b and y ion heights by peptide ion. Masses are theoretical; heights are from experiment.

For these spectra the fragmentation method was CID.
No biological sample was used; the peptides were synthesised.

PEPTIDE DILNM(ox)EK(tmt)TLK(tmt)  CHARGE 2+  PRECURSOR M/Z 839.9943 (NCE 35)
376.2757; 839 y(1)
489.3598; 380 y(2)
538.8576; 10 y(5)++
545.2942; 30 b(7)++
590.4075; 909 y(3)
595.8181; 20 b(8)++
603.2807; 20 b(5)
612.3753; 20 y(6)++
652.3601; 390 b(9)++
669.3968; 60 y(7)++
725.9388; 70 y(8)++
732.3232; 40 b(6)
782.4808; 40 y(9)++
947.6653; 999 y(4)
1089.5812; 699 b(7)
1190.6288; 320 b(8)
1303.7129; 440 b(9)
1337.7863; 10 y(7)
1450.8704; 190 y(8)

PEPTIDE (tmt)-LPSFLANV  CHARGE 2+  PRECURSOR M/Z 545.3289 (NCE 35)
232.1292; 227 y(2)
303.1663; 91 y(3)
343.2543; 151 b(1)
416.2504; 91 y(4)
440.3070; 30 b(2)
527.3391; 999 b(3)
563.3188; 45 y(5)
674.4075; 197 b(4)
747.4036; 76 y(7)
787.4915; 333 b(5)
858.5287; 635 b(6)
972.5716; 45 b(7)

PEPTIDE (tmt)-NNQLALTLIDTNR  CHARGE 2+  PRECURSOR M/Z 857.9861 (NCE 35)
289.1619; 32 y(2)
344.2131; 126 b(1)
366.2060; 21 y(6)++
390.2096; 999 y(3)
458.2561; 168 b(2)
473.2718; 74 y(8)++
505.2365; 547 y(4)
508.7904; 11 y(9)++
565.3324; 42 y(10)++
586.3146; 484 b(3)
618.3206; 252 y(5)
629.3617; 53 y(11)++
686.3832; 347 y(12)++
699.3987; 662 b(4)
731.4046; 526 y(6)
770.4358; 768 b(5)
832.4523; 526 y(7)
883.5199; 505 b(6)
945.5364; 294 y(8)
984.5676; 315 b(7)
1016.5735; 536 y(9)
1097.6516; 263 b(8)
1129.6576; 410 y(10)
1210.7357; 337 b(9)
1257.7162; 210 y(11)
1325.7626; 820 b(10)
1371.7590; 168 y(12)
1426.8103; 42 b(11)
1540.8533; 158 b(12)

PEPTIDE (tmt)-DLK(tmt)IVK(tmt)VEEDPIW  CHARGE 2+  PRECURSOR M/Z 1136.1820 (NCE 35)
692.9784; 40 b(6)++
742.5126; 40 b(7)++
807.0339; 90 b(8)++
815.5391; 30 b(3)
871.5552; 110 b(9)++
928.6232; 999 b(4)
964.0871; 90 y(12)++
977.5950; 50 b(11)++
1027.6915; 30 b(5)
1034.1371; 130 b(12)++
1244.6724; 20 y(8)
1343.7408; 10 y(9)
1384.9495; 10 b(6)
1456.8250; 10 y(10)
1857.1300; 20 b(10)

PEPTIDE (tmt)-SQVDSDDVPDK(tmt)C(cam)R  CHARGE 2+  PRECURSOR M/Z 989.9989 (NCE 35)
317.2022; 60 b(1)
445.2608; 134 b(2)
502.2814; 60 y(6)++
544.3292; 60 b(3)
559.7949; 60 y(7)++
659.3562; 716 b(4)
660.8244; 268 y(9)++
692.4075; 984 y(3)
718.3379; 30 y(10)++
746.3882; 104 b(5)
767.8721; 45 y(11)++
807.4344; 15 y(4)
831.9014; 75 y(12)++
861.4152; 656 b(6)
902.9430; 149 b(12)++
904.4872; 522 y(5)
1003.5556; 999 y(6)
1075.5105; 328 b(8)
1118.5825; 477 y(7)
1172.5632; 15 b(9)
1233.6095; 75 y(8)
1287.5902; 671 b(10)
1320.6415; 671 y(9)
1435.6685; 134 y(10)
1534.7369; 75 y(11)
1644.8481; 15 b(11)
1804.8788; 30 b(12)

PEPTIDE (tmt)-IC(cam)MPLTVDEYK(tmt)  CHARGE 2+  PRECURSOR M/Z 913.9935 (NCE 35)
343.2543; 270 b(1)
376.2757; 180 y(1)
503.2849; 509 b(2)
539.3391; 350 y(2)
597.3344; 30 y(8)++
634.3254; 450 b(3)
668.3817; 829 y(3)
731.3782; 40 b(4)
783.4086; 280 y(4)
844.4622; 150 b(5)
882.4770; 190 y(5)
945.5099; 140 b(6)
983.5247; 180 y(6)
1044.5784; 100 b(7)
1096.6088; 50 y(7)
1159.6052; 669 b(8)
1193.6615; 999 y(8)
1288.6478; 210 b(9)
1324.7020; 200 y(9)
1451.7112; 120 b(10)
1484.7327; 440 y(10)